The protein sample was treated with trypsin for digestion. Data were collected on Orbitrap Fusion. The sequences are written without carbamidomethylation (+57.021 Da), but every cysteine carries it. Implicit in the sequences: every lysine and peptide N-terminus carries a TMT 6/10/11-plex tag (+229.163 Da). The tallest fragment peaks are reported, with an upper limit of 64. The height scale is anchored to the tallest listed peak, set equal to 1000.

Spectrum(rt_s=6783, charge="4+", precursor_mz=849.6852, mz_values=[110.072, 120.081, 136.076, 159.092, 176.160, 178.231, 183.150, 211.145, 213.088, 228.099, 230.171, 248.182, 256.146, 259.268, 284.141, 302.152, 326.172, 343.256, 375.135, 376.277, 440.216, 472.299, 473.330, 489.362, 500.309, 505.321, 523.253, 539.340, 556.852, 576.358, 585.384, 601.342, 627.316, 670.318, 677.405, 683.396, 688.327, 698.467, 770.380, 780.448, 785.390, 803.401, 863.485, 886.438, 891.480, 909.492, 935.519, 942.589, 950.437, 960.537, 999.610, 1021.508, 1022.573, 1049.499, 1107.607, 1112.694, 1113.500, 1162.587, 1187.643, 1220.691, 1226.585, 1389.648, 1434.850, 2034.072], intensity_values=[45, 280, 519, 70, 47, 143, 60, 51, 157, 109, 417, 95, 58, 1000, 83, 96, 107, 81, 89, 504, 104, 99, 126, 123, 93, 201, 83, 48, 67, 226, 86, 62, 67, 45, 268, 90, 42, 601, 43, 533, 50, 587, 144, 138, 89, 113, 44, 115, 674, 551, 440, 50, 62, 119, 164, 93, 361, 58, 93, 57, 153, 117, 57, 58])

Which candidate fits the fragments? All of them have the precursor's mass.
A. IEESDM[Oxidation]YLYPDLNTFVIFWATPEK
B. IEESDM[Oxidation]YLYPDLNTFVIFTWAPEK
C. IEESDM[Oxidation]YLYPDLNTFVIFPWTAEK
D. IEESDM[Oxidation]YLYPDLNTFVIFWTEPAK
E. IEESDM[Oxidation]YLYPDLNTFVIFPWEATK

Answer: C (IEESDM[Oxidation]YLYPDLNTFVIFPWTAEK). b and y ions matched: 13 for A, 13 for B, 16 for C, 12 for D and 14 for E.

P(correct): 99%
Peaks accounted for:
120.081 F immonium
136.076 Y immonium
159.092 W immonium
213.088 internal-PD
230.171 tag ion
256.146 internal-PW-CO
284.141 internal-PW
326.172 internal-PDL
343.256 b1
376.277 y1
440.216 internal-PDLN
472.299 b2
505.321 y2
576.358 y3
601.342 b3
677.405 y4
785.390 b5-H2O
803.401 b5
863.485 y5
886.438 b6-CH4SO
950.437 b6
960.537 y6
1049.499 b7-CH4SO
1107.607 y7
1113.500 b7
1162.587 b8-CH4SO
1220.691 y8
1226.585 b8
1389.648 b9